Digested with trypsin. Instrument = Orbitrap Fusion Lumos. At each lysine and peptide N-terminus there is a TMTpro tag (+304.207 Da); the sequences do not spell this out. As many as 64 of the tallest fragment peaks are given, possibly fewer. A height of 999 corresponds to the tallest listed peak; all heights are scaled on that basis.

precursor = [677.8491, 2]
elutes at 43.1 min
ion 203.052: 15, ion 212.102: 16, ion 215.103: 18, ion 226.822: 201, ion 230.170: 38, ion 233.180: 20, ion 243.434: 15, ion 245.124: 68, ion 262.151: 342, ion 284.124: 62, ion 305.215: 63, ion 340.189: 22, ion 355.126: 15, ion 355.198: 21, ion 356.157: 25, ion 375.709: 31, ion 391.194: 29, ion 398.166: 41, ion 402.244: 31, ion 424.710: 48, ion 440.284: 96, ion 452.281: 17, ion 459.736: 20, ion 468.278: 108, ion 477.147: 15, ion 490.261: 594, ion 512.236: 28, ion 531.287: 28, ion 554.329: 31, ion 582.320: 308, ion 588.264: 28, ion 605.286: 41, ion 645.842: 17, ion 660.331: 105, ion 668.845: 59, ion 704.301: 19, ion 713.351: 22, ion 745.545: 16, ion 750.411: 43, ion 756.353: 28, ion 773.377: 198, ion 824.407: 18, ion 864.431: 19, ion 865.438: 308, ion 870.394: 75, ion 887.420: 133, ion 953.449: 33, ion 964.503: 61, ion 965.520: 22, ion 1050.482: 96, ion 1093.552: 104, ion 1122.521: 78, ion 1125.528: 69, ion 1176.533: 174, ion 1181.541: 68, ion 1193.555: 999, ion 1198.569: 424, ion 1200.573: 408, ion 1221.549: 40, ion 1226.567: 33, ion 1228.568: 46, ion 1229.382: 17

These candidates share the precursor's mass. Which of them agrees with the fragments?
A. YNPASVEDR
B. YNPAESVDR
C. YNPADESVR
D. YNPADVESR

D = YNPADVESR.

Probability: 99%
Fragment matches:
y2: 262.151
y3: 391.194
y4: 490.261
y5: 605.286
y7: 773.377
y8: 887.420
b1: 468.278
b2: 582.320
b4: 750.411
b5: 865.438
b6: 964.503
b7: 1093.552
y2-NH3: 245.124
y5-NH3: 588.264
y7-NH3: 756.353
y8-NH3: 870.394
a1: 440.284
a2: 554.329
parent-H2O++: 668.845
int. NP: 212.102
int. DV: 215.103
int. PAD: 284.124
int. NPAD: 398.166
int. PADVE: 512.236
whole tag: 305.215